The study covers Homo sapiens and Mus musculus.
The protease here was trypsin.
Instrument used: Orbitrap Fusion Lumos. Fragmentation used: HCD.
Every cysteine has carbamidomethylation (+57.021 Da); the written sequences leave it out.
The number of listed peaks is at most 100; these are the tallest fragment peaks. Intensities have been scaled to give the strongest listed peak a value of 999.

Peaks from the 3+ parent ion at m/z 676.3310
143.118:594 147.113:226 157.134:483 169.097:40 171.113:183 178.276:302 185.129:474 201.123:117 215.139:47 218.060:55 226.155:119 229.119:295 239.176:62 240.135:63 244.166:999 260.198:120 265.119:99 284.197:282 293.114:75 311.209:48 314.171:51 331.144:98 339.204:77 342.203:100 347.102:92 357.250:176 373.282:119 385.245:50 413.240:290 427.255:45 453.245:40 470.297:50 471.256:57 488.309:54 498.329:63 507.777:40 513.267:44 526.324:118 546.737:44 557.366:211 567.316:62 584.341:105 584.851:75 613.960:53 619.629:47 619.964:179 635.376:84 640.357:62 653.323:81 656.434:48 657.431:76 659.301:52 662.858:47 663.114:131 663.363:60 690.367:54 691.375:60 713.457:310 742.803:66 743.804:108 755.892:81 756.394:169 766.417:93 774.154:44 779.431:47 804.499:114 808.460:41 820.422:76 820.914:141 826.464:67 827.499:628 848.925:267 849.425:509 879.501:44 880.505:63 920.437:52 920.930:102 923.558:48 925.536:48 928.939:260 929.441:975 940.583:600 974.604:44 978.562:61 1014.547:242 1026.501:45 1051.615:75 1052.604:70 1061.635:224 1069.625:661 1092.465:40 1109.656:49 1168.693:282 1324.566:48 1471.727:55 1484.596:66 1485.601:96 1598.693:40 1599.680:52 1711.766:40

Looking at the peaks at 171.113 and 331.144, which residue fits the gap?
A difference of 160.031 is observed; it matches cysteine (C) with carbamidomethylation, residue mass 160.031.

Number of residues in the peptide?
A total of 17 residues.

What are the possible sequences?
AVCGEMTRDQLMFDLLK [almost certain, 99%]

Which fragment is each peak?
| m/z | ion |
|---|---|
| 143.118 | a(2) |
| 147.113 | y(1) |
| 171.113 | b(2) |
| 260.198 | y(2) |
| 331.144 | b(3) |
| 373.282 | y(3) |
| 470.297 | y(4)-H2O |
| 488.309 | y(4) |
| 619.629 | y(15)(3+) |
| 635.376 | y(5) |
| 690.367 | y(11)(2+) |
| 755.892 | y(12)(2+) |
| 766.417 | y(6) |
| 848.925 | y(14)(2+) |
| 849.425 | y(14)(2+) M+1 |
| 879.501 | y(7) |
| 928.939 | y(15)(2+) |
Apparently also in the isolation window: ALVELNGVSLIPK (2+), giving b(2) 185.129, y(2) 244.166, b(3) 284.197, y(3) 357.250, b(4) 413.240, b(5) 526.324, y(5) 557.366, y(6) 656.434, y(7) 713.457, y(8) 827.499, y(9) 940.583, y(10) 1069.625, b(11) 1109.656, y(11) 1168.693